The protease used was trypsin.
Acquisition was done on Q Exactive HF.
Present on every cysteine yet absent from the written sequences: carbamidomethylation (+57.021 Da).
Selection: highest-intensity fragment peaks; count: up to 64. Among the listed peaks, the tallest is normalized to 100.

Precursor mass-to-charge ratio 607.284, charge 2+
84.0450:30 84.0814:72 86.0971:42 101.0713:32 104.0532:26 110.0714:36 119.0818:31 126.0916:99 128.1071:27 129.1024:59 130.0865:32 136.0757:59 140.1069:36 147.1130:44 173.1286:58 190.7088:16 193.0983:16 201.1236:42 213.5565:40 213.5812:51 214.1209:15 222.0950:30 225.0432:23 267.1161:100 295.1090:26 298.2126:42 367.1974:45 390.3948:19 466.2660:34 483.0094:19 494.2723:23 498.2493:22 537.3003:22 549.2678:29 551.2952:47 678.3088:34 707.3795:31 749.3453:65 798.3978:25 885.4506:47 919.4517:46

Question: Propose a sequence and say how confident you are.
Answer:
  MYK[Acetyl]AECLEK - almost certain

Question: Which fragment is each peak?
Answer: a2 (267.1161), imm K(ac)-17 (126.0916), imm K-17 (84.0814), y6 (749.3453), y1-18 (129.1024), imm Y (136.0757), y7 (919.4517), y1 (147.1130), imm L/I (86.0971), y5 (678.3088), y1-17 (130.0865), imm E-18 (84.0450), y4 (549.2678), imm M (104.0532), b2 (295.1090)

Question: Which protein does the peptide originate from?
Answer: Serine/threonine-protein phosphatase 2A activator (Ptpa, P58389), residues 294 to 302.

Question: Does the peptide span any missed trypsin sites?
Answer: Count: 0.

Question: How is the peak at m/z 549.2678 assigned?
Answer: m/z 549.2678 is due to y4, that is, the last 4 residues (CLEK), charge 1+.

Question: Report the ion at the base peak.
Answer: That peak, m/z 267.1161, is a2: the first 2 residues (MY), charge 1+, minus CO.